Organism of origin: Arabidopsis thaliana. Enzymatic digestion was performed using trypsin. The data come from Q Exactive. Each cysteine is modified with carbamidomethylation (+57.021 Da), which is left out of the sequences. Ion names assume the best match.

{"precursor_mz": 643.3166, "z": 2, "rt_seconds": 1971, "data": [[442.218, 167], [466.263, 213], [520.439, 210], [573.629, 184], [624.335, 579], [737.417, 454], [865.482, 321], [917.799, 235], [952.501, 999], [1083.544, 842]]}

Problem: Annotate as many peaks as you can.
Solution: 466.263 (y(4)+), 624.335 (y(6)+), 737.417 (y(7)+), 865.482 (y(8)+), 952.501 (y(9)+), 1083.544 (y(10)+)

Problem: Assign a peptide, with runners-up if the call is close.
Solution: {"AMMSQLSAYGVK": "almost certain"}

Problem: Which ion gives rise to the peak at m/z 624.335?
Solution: That's y(6)+ at m/z 624.335, in other words the last 6 residues (SAYGVK), charge 1+.

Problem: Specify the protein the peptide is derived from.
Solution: Protein ILITYHIA (ILA, F4I893), residues 1508 to 1519 (shared; other genes: 4).

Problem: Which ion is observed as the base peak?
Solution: The peak at m/z 952.501 is the ion y(9)+, which here means the last 9 residues (SQLSAYGVK), charge 1+.